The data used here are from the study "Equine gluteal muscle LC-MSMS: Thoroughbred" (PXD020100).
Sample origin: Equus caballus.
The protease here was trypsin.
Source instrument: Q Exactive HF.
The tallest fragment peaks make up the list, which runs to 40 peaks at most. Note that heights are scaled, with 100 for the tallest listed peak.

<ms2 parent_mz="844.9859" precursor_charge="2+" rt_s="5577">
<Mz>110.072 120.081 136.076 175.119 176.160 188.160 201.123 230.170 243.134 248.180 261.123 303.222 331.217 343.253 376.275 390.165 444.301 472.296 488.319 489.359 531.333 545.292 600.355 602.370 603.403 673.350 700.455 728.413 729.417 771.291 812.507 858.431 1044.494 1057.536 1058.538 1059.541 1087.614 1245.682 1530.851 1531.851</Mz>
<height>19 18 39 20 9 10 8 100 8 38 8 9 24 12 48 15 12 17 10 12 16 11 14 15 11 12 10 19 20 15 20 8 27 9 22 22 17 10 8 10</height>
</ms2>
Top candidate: [TMT6plex]-TISAPLPYEVLTR (prob. 0.99)
Modifications: a TMT 6/10/11-plex tag on the N-terminus
Mass error: -8.2 ppm
Share of listed intensity explained: 42%
Bonds covered: 7 of 12
Ion assignments:
230.170 → whole tag
136.076 → Imm-Y
331.217 → b1
812.507 → b6
175.119 → y1
1087.614 → y9
531.333 → b3
602.370 → b4
390.165 → internal PYE
444.301 → b2
488.319 → y4
1245.682 → y11
303.222 → a1